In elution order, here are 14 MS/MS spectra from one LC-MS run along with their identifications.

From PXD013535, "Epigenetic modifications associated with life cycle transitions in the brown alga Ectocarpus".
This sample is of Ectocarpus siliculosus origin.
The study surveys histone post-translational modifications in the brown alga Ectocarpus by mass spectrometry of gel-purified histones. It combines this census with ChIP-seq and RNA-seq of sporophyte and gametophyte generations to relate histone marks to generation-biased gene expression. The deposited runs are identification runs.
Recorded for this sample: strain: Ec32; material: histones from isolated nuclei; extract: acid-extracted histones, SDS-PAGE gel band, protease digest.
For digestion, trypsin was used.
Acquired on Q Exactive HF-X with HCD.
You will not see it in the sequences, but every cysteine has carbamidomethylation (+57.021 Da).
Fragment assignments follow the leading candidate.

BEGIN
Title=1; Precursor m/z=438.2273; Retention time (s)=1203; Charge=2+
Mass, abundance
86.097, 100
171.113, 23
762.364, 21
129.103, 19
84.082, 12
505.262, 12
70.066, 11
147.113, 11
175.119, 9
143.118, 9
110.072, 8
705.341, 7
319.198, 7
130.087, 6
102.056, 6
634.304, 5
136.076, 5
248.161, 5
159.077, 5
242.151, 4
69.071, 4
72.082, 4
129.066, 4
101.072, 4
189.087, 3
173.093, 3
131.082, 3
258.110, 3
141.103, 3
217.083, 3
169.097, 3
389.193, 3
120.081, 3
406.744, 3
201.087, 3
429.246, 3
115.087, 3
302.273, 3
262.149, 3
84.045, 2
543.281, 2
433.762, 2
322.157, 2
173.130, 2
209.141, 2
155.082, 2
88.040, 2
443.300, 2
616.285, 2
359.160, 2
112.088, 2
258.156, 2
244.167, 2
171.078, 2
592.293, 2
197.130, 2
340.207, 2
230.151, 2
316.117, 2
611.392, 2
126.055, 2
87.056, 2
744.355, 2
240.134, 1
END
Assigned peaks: 147.11 is y1 +K, 248.16 is y2 +T, 319.20 is y3 +A, 505.26 is y5 +GE, 634.30 is y6 +E, 705.34 is y7 +A, 762.36 is y8 +G, 171.11 is b2 +IG, 242.15 is b3 +A, 129.10 is y1-H2O, 130.09 is y1-NH3, 230.15 is y2-H2O, 744.36 is y8-H2O, 143.12 is a2, 101.07 is internal GA-CO, 129.07 is internal GA, 155.08 is internal AT-H2O, 173.09 is internal AT, 201.09 is internal AE, 258.11 is internal GAE, 316.12 is internal EGE, 84.05 is Imm-E-H2O, 84.08 is Imm-K-NH3, 86.10 is Imm-L/I, 102.06 is Imm-E
Leading candidate: IGAEGEATK [99%]
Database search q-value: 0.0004
Species: Ectocarpus siliculosus

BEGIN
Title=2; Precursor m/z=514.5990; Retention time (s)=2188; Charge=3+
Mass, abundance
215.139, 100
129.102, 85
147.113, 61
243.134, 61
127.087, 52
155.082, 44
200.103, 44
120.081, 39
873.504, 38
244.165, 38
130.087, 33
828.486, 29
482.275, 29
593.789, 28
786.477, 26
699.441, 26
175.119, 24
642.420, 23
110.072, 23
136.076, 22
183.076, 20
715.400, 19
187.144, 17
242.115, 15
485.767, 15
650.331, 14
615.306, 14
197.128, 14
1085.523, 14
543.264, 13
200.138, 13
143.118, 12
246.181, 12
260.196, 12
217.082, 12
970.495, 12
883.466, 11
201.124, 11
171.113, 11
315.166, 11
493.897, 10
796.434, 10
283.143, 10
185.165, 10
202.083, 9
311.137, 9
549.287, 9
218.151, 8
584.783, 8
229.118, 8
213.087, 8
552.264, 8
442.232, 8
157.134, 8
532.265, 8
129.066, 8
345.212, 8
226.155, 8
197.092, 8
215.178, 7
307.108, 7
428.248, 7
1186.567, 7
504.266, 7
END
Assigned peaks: 147.11 is y1 +K, 246.18 is y2 +V, 796.43 is y8, 883.47 is y9 +S, 442.23 is y9^2, 970.50 is y10 +S, 1085.52 is y11 +D, 543.26 is y11^2, 1186.57 is y12 +T, 593.79 is y12^2, 650.33 is y13^2 +I, 243.13 is b2 +LE, 129.10 is y1-H2O, 130.09 is y1-NH3, 584.78 is y12-H2O^2, 215.14 is a2, 202.08 is internal SGG, 110.07 is Imm-H
Leading candidate: LEITDSSGGHEAVVK [99%]
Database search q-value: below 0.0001
Species: Ectocarpus siliculosus

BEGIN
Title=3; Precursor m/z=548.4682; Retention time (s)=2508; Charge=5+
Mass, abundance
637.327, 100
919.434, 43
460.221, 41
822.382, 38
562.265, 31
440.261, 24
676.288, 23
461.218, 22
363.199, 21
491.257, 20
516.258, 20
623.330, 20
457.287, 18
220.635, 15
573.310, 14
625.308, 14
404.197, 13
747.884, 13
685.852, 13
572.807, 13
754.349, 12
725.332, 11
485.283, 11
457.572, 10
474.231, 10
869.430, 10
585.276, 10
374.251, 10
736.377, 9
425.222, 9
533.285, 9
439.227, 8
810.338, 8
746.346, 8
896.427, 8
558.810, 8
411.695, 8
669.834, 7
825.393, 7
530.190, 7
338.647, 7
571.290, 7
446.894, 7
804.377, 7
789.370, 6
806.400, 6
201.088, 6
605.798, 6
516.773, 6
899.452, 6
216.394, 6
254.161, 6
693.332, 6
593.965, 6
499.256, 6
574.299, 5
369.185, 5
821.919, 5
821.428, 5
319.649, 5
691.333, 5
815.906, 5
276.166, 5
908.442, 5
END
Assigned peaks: 276.17 is y2 +TR, 363.20 is y3 +S, 491.26 is y4 +Q, 319.65 is y5^2 +M[Oxidation], 810.34 is y7 +GD, 669.83 is b11^2, 446.89 is b11^3, 747.88 is b13^2 +VG, 821.43 is b14^2 +F, 908.44 is b16^2 +SS, 474.23 is y4-NH3, 746.35 is y7-CH4SO, 899.45 is b16-H2O^2
Leading candidate: KHNVPYHPLHDVGFSSLGDM[Oxidation]QSTR [90%]
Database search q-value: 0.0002
Species: Ectocarpus siliculosus

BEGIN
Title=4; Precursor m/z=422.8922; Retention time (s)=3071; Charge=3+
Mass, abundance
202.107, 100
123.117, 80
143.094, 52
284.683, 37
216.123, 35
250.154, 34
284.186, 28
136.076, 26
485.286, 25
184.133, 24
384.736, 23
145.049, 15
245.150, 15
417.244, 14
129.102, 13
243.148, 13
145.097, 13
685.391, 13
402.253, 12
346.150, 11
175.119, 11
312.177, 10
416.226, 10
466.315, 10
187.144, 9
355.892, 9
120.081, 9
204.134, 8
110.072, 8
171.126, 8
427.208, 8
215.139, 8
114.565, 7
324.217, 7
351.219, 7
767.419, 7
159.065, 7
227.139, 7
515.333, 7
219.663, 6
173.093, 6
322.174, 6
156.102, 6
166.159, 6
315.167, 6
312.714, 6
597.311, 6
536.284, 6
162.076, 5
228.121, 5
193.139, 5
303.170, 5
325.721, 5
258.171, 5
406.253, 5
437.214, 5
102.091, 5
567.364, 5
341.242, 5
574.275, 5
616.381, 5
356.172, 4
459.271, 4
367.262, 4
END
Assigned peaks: 204.13 is y2 +GK, 417.24 is y5 +GGV, 356.17 is b3 +AFH, 427.21 is b4 +A, 574.28 is b5 +F, 129.10 is y1-H2O, 110.07 is Imm-H, 120.08 is Imm-F, 136.08 is Imm-Y
Leading candidate: AFHAFLYGGVGK [90%]
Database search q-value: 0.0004
Species: Ectocarpus siliculosus
Probable co-eluting peptide: LDHAVLTLVQR (3+), giving 175.12 is y1, 437.21 is b4, 515.33 is y4, 536.28 is b5, 616.38 is y5

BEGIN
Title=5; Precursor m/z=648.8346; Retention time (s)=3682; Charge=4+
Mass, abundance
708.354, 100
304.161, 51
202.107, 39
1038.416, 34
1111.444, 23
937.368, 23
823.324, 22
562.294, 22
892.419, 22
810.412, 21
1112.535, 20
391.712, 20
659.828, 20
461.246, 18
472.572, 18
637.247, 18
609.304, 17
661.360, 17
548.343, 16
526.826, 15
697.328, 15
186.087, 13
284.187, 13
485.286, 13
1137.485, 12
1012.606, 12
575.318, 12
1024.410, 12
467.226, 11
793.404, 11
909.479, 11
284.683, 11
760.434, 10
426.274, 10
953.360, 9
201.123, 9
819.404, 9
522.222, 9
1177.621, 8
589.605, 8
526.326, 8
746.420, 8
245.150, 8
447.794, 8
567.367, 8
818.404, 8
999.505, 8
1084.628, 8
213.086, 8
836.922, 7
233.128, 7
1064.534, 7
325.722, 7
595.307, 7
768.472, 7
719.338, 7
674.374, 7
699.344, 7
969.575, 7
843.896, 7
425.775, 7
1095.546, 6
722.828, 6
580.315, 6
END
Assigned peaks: 304.16 is y2 +ER, 609.30 is y11^2, 659.83 is y12^2 +T, 708.35 is y13^2 +P, 472.57 is y13^3, 793.40 is y15^2 +GL, 836.92 is y16^2 +S, 999.51 is y19^2 +PDL, 467.23 is b4, 1064.53 is b10, 1177.62 is b11 +L, 699.34 is y13-H2O^2, 213.09 is b2-H2O, 810.41 is b15-NH3^2, 186.09 is internal AGG
Leading candidate: [Acetyl]-TSVHKPDLSGLPTFNVAGGRPDER [90%]
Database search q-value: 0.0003

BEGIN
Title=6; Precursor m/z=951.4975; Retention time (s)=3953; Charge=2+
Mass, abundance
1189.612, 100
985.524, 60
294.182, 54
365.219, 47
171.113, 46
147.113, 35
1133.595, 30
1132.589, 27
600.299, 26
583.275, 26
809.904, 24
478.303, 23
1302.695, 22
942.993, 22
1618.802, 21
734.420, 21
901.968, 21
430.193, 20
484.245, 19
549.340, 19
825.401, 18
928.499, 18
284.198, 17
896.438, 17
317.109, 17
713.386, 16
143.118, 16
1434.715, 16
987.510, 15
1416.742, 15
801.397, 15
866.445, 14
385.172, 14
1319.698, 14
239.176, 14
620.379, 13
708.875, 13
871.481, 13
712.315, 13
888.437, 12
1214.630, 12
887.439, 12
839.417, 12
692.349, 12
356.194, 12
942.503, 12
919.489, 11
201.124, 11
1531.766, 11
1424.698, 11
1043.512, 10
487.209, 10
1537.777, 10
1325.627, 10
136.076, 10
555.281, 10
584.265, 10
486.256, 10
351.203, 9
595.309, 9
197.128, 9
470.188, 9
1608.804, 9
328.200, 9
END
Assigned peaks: 147.11 is y1 +K, 294.18 is y2 +F, 365.22 is y3 +A, 478.30 is y4 +L, 549.34 is y5 +A, 620.38 is y6 +A, 734.42 is y7 +N, 871.48 is y8 +H, 928.50 is y9 +G, 985.52 is y10 +G, 1132.59 is y11 +F, 1189.61 is y12 +G, 595.31 is y12^2, 1302.70 is y13 +L, 1416.74 is y14 +N, 708.88 is y14^2, 1531.77 is y15 +D, 1618.80 is y16 +S, 809.90 is y16^2, 866.45 is y17^2 +I, 901.97 is y18^2 +A, 171.11 is b2 +VA, 284.20 is b3 +I, 486.26 is b5 +SD, 600.30 is b6 +N, 713.39 is b7 +L, 1424.70 is b15, 1537.78 is b16 +L, 1608.80 is b17 +A, 801.40 is y16-NH3^2, 583.28 is b6-NH3, 143.12 is a2, 942.99 is prec-NH3^2, 201.12 is internal IS, 317.11 is internal SDN, 430.19 is internal ISDN, 1133.60 is y11 13C
Leading candidate: VAISDNLGFGGHNAALAFK [99%]
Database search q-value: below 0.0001
Species: Ectocarpus siliculosus

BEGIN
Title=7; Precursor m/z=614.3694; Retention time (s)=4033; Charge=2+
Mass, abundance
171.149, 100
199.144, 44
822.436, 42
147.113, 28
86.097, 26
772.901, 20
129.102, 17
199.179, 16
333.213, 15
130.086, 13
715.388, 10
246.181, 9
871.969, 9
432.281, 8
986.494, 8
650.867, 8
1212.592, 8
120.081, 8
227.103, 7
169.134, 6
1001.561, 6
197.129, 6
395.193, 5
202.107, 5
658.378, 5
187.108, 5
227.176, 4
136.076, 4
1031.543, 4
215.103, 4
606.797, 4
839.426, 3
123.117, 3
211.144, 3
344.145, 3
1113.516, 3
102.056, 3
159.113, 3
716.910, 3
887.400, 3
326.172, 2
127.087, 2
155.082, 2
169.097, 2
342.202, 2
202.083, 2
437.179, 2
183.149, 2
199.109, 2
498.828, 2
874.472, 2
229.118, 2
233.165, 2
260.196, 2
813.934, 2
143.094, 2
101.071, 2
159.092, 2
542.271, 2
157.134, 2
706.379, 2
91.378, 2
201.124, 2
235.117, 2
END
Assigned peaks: 147.11 is y1 +K, 260.20 is y2 +L, 1001.56 is y9, 227.18 is b2 +LL, 342.20 is b3 +D, 129.10 is y1-H2O, 130.09 is y1-NH3, 199.18 is a2, 86.10 is Imm-L/I, 101.07 is Imm-Q
Leading candidate: LLDANTLQVLK [90%]
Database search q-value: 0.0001
Species: Ectocarpus siliculosus
Probable co-eluting peptide: VVVDELRPEFPEVSVK (3+), giving 199.14 is b2, 246.18 is y2, 333.21 is y3, 432.28 is y4, 658.38 is y6, 1031.54 is y9

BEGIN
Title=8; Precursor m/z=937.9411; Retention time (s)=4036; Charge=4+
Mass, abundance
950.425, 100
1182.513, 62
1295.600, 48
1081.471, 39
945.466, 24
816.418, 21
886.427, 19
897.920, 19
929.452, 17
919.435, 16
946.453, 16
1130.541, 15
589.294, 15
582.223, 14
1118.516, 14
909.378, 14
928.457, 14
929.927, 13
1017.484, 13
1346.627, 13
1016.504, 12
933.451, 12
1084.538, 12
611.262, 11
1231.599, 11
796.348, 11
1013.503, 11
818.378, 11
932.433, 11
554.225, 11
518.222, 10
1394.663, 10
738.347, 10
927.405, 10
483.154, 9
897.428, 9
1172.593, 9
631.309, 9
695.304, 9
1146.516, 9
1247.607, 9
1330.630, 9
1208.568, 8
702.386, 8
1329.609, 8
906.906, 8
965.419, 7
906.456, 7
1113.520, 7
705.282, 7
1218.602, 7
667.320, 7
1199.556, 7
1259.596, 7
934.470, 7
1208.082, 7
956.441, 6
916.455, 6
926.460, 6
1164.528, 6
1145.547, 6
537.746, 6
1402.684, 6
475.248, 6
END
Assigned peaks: 475.25 is y4, 589.29 is y5 +N, 702.39 is y6 +L, 816.42 is y7 +N, 945.47 is y8 +E, 1016.50 is y9 +A, 1130.54 is y10 +N, 1259.60 is y11 +E, 1346.63 is y12 +S, 1208.08 is y21^2, 705.28 is b6, 818.38 is b7 +I, 1145.55 is b19^2, 1113.52 is y10-NH3, 1329.61 is y12-NH3, 1199.56 is y21-NH3^2, 933.45 is prec-H2O^4
Leading candidate: VTM[Oxidation]QDNIQQM[Oxidation]LANEERLDQISENAENLNEQAK [90%]
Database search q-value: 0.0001
Species: Ectocarpus siliculosus

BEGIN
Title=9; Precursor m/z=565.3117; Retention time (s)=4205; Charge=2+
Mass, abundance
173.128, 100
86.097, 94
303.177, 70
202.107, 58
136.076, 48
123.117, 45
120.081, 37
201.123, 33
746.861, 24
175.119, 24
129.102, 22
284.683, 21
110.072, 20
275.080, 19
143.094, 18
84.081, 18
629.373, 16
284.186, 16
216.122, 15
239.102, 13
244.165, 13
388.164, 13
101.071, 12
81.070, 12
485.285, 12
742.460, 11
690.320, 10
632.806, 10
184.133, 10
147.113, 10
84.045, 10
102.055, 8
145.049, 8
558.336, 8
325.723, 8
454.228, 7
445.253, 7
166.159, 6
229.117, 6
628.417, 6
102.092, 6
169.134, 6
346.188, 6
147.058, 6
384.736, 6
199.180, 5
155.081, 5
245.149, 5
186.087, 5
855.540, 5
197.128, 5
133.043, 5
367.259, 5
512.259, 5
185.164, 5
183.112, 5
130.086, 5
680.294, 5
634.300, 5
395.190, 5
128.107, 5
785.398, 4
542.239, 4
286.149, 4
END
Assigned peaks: 175.12 is y1 +R, 346.19 is y4 +GGG, 445.25 is y5 +V, 558.34 is y6 +L, 629.37 is y7 +A, 742.46 is y8 +L, 855.54 is y9 +L, 275.08 is b2 +CN, 388.16 is b3 +L, 133.04 is a1, 86.10 is Imm-L/I
Leading candidate: CNLLALVGGGR [99%]
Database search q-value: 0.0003
Species: Ectocarpus siliculosus

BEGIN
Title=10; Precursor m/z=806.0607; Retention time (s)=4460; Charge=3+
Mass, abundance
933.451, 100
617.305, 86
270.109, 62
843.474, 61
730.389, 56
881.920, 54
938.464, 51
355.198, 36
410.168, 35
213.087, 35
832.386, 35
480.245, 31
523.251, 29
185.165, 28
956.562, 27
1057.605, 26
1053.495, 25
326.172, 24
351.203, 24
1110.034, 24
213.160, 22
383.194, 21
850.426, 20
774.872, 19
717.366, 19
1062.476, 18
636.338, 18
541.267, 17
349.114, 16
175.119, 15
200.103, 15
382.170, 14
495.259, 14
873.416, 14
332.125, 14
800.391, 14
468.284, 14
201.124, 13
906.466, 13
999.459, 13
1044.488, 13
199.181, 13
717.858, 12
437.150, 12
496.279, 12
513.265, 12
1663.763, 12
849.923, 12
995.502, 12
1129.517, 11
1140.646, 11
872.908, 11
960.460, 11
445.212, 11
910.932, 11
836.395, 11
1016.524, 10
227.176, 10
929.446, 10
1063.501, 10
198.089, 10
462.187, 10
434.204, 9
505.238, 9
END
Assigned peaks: 351.20 is y3 +GFK, 480.25 is y4 +E, 617.31 is y5 +H, 730.39 is y6 +I, 843.47 is y7 +L, 956.56 is y8 +L, 1057.61 is y9 +T, 717.37 is y13^2, 774.87 is y14^2 +D, 1663.76 is y15 +D, 832.39 is y15^2, 881.92 is y16^2 +V, 938.46 is y17^2 +I, 541.27 is b6, 1140.65 is y10-CH4SO, 849.92 is y16-CH4SO^2, 872.91 is y16-H2O^2, 906.47 is y17-CH4SO^2, 198.09 is b3-H2O, 410.17 is b5-H2O, 523.25 is b6-H2O, 636.34 is b7-H2O, 850.43 is b9-H2O, 513.27 is a6, 800.39 is prec-NH3^3, 185.17 is internal IV-CO, 199.18 is internal II-CO, 213.09 is internal PD, 213.16 is internal IV, 227.18 is internal II, 270.11 is internal GPD, 326.17 is internal PDI, 383.19 is internal GPDI, 873.42 is y16-H2O^2 13C
Leading candidate: GTGPDIIVDDGGDM[Oxidation]TLLIHEGFK [99%]
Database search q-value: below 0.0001
Species: Ectocarpus siliculosus

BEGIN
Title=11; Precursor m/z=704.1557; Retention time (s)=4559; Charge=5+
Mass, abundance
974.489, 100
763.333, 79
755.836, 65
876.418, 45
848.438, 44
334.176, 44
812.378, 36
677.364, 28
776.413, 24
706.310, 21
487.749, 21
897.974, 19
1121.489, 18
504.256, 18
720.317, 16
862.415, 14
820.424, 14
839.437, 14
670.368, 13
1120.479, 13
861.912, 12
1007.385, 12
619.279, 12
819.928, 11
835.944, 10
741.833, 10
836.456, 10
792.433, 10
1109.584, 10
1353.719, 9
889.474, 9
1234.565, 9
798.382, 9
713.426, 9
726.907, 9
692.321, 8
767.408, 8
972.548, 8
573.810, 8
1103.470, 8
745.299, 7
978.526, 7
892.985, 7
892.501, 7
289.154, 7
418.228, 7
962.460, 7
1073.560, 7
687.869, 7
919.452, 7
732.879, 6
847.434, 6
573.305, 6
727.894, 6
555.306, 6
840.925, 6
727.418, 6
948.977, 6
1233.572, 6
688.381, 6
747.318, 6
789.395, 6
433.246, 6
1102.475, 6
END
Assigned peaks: 418.23 is y4, 555.31 is y10^2, 1353.72 is y12 +PF, 677.36 is y12^2, 776.41 is y14^2 +PT, 819.93 is y15^2 +S, 848.44 is y16^2 +G, 897.97 is y17^2 +V, 720.32 is b12^2, 755.84 is b13^2 +A, 812.38 is b14^2 +I, 861.91 is b15^2 +V, 767.41 is y14-H2O^2, 839.44 is y16-H2O^2, 747.32 is b13-NH3^2, 820.42 is y15^2 13C, 862.42 is b15^2 13C
Leading candidate: DWKEM[Oxidation]VHDPEVGAIVVGSPTPFHAEQIIEAAK [90%]
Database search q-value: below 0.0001
Species: Ectocarpus siliculosus
Probable co-eluting peptide: GVQDSEEFDLIIGSDGANSR (3+), giving 504.26 is y5, 619.28 is y6, 706.31 is y7, 745.30 is b7, 763.33 is y8, 876.42 is y9, 1120.48 is b10, 1233.57 is b11

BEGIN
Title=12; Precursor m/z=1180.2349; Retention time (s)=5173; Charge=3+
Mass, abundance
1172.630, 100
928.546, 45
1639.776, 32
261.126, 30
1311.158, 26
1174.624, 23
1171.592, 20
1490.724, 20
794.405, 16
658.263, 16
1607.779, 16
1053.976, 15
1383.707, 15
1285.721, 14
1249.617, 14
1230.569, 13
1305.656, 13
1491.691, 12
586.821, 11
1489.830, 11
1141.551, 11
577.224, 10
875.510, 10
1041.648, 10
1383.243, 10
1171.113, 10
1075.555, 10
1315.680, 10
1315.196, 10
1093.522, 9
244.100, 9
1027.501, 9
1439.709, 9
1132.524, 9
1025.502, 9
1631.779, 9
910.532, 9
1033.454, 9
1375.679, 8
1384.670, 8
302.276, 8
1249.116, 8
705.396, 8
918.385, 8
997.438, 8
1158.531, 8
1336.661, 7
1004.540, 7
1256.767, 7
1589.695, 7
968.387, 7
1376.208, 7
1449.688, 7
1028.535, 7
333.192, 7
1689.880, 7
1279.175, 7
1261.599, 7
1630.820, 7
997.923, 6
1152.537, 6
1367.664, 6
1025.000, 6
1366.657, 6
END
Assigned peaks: 333.19 is y2 +WK, 705.40 is y6, 875.51 is y8 +GI, 1004.54 is y9 +E, 1172.63 is y11 +PA, 586.82 is y11^2, 1285.72 is y12 +L, 1489.83 is y14 +GF, 1689.88 is y16 +AE, 1025.00 is y19^2 +PM[Oxidation]D, 1311.16 is y24^2, 1439.71 is y26^2 +EQ, 1639.78 is y30^2, 1093.52 is y30^3, 261.13 is b2 +LM[Oxidation], 918.39 is b8, 1053.98 is b19^2, 1366.66 is y25-NH3^2, 1607.78 is y30-CH4SO^2, 997.44 is b9-H2O, 658.26 is internal PDSTEQ, 1025.50 is y19^2 13C
Leading candidate: LM[Oxidation]PDSTEQPYGRVPM[Oxidation]DAEGFLPAEGITSLAWK [90%]
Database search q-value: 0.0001
Species: Ectocarpus siliculosus

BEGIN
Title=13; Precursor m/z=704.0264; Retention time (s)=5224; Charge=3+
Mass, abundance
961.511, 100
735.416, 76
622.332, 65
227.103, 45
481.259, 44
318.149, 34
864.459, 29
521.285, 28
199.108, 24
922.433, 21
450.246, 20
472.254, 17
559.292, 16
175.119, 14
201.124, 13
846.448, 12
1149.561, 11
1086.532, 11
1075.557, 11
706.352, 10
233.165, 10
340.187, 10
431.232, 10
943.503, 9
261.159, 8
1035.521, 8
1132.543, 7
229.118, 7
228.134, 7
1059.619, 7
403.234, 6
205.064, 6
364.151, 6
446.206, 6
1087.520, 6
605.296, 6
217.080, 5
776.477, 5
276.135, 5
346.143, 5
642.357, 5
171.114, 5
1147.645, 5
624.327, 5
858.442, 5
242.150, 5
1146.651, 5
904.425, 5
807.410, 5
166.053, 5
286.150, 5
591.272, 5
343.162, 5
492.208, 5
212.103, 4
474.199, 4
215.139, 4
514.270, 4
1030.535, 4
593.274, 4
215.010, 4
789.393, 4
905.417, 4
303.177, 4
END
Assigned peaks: 175.12 is y1 +R, 303.18 is y2 +Q, 450.25 is y3 +F, 521.29 is y4 +A, 622.33 is y5 +T, 735.42 is y6 +L, 864.46 is y7 +E, 961.51 is y8 +P, 481.26 is y8^2, 1075.56 is y9 +N, 171.11 is b2 +LG, 318.15 is b3 +M[Oxidation], 431.23 is b4 +I, 559.29 is b5 +Q, 807.41 is b7 +FT, 922.43 is b8 +D, 1035.52 is b9 +L, 1149.56 is b10 +N, 286.15 is y2-NH3, 846.45 is y7-H2O, 943.50 is y8-H2O, 472.25 is y8-H2O^2, 789.39 is b7-H2O, 858.44 is b8-CH4SO, 904.43 is b8-H2O, 905.42 is b8-NH3, 1132.54 is b10-NH3, 199.11 is internal PE-CO, 201.12 is internal DL-CO, 205.06 is internal GM[Oxidation], 212.10 is internal NP, 215.14 is internal LT, 217.08 is internal TD, 227.10 is internal PE, 228.13 is internal LN, 229.12 is internal DL, 242.15 is internal IQ, 276.14 is internal QF, 340.19 is internal PEL, 343.16 is internal DLN, 346.14 is internal FTD-H2O, 364.15 is internal FTD, 446.21 is internal GM[Oxidation]IQ, 492.21 is internal QFTD
Leading candidate: LGM[Oxidation]IQFTDLNPELTAFQR [99%]
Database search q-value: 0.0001
Species: Ectocarpus siliculosus

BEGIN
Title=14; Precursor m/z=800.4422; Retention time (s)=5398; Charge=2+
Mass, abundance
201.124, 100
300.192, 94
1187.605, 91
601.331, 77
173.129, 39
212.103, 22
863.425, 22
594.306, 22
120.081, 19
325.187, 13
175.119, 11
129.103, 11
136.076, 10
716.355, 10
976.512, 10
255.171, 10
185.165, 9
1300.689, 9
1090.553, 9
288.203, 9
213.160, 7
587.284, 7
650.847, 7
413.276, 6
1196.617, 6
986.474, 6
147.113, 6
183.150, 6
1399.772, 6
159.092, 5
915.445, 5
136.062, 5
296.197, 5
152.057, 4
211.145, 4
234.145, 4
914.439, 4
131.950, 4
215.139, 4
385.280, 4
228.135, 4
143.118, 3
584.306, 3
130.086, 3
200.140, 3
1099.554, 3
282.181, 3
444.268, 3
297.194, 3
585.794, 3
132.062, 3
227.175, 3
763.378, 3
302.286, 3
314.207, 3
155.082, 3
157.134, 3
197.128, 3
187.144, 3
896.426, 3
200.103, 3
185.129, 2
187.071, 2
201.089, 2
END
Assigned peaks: 175.12 is y1 +R, 288.20 is y2 +L, 601.33 is y5 +PSE, 716.36 is y6 +D, 863.43 is y7 +F, 976.51 is y8 +I, 1090.55 is y9 +N, 1187.61 is y10 +P, 594.31 is y10^2, 1300.69 is y11 +L, 650.85 is y11^2, 201.12 is b2 +TV, 300.19 is b3 +V, 413.28 is b4 +L, 584.31 is y5-NH3, 585.79 is y10-NH3^2, 282.18 is b3-H2O, 173.13 is a2, 385.28 is a4, 183.15 is internal LP-CO, 185.17 is internal VL-CO, 200.14 is internal NI-CO, 211.15 is internal LP, 212.10 is internal PN, 213.16 is internal VL, 228.14 is internal NI, 325.19 is internal LPN, 587.28 is internal PNIFD, 120.08 is Imm-F
Leading candidate: TVVLPNIFDPSELR [99%]
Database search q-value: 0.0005
Species: Ectocarpus siliculosus